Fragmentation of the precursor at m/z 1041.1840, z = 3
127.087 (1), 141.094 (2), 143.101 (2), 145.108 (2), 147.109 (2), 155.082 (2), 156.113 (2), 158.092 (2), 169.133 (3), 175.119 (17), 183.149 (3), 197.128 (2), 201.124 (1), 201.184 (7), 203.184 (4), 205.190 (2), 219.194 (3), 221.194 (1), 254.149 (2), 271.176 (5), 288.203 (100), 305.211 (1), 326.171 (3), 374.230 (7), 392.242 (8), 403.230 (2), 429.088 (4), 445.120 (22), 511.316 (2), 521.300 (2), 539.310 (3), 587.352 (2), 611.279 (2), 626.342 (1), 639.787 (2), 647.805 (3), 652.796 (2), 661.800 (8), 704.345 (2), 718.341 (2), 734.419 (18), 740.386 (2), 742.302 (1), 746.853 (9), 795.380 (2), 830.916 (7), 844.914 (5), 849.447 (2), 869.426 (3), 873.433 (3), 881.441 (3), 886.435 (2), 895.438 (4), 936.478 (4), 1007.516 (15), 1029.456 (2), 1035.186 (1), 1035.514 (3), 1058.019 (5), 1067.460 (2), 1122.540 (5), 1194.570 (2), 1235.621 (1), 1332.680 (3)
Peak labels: no assignments
Plausible peptides: unassigned
Precursor neutral mass: 3120.530 Da

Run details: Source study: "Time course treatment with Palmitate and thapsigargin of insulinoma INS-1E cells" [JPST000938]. This sample is of Rattus rattus origin. Conditions of this sample: material: INS-1E insulinoma cells; strain: INS-1E. Proteolytic enzyme: trypsin. Instrument: LTQ Orbitrap Velos, HCD.